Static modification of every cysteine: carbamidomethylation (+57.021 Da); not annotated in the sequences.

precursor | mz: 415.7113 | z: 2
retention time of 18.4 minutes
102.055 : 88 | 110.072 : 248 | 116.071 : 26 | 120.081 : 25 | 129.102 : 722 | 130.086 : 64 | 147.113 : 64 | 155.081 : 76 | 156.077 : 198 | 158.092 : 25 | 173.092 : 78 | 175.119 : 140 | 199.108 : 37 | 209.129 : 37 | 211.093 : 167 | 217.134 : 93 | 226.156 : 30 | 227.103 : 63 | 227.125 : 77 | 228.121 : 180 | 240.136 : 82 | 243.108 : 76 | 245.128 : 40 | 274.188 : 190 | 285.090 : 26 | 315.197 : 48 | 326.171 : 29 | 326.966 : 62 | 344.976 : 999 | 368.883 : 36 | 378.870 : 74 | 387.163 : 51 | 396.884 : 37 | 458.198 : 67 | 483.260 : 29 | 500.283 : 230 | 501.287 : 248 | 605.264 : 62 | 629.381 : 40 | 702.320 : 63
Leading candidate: KPFAGSSH [0.99]
Modified residues: none
Mass error: -0.2 ppm
Intensity explained: 22%
Cleavages seen: 7 of 7
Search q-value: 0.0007
Species: Arabidopsis thaliana
Precursor neutral mass: 829.408 Da
Cleavage: one end was not made by the enzyme
Fragment matches: y1 = 156.077, y2 = 243.108, y4 = 387.163, y5 = 458.198, y6 = 605.264, y7 = 702.320, b2 = 226.156, b5 = 501.287, b2-NH3 = 209.129, imm(H) = 110.072, imm(F) = 120.081

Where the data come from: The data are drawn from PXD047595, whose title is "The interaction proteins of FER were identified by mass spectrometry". The sample was sourced from Arabidopsis thaliana. The sample was digested using trypsin. Instrument: Q Exactive Plus, HCD.